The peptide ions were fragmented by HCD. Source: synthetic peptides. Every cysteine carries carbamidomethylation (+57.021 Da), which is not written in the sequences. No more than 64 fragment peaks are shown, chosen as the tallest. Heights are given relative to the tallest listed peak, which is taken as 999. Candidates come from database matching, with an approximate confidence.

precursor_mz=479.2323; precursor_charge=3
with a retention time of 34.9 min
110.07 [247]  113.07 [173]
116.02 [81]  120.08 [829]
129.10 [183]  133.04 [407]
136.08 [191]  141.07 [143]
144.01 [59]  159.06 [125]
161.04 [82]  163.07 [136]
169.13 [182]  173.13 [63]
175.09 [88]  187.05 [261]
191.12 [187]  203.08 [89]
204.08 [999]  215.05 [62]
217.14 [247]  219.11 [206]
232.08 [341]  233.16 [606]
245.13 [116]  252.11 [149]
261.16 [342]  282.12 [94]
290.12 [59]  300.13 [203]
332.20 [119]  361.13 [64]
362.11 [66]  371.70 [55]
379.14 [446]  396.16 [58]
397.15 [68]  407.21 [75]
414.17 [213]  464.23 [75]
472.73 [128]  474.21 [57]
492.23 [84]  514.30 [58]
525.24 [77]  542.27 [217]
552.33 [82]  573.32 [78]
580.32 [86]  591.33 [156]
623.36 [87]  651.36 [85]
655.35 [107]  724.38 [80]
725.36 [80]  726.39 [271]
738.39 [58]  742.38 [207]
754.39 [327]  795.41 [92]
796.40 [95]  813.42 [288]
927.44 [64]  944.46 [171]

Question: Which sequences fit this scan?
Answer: CAFLMASLKNHSG (confidence 99%)

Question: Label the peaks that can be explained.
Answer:
a2+: 204.08
immonium F: 120.08
internal-FL-CO: 233.16
b3+: 379.14
a1+: 133.04
internal-FL: 261.16
b2+: 232.08
y8+: 813.42
immonium H: 110.07
internal-LM-CO: 217.14
y5+: 542.27
y4+: 414.17
y7+: 742.38
internal-AF: 219.11
y3+: 300.13
internal-AF-CO: 191.12
y9+: 944.46
internal-NH: 252.11
y2+: 163.07
y9++: 472.73
internal-AFL: 332.20
internal-LM: 245.13
y6+: 655.35
y8-NH3+: 796.40
y3-H2O+: 282.12
y8-H2O+: 795.41
internal-MA: 203.08
internal-MA-CO: 175.09
b4+: 492.23
y7-H2O+: 724.38
y7-NH3+: 725.36
y5-NH3+: 525.24
a4+: 464.23
y8++: 407.21
y4-NH3+: 397.15
y9-NH3+: 927.44
b3-H2O+: 361.13
internal-MAS: 290.12
y4-H2O+: 396.16
b4-H2O+: 474.21
y7++: 371.70

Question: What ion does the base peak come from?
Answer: m/z 204.08 = a2+; the first 2 residues (CA), charge 1+, minus CO.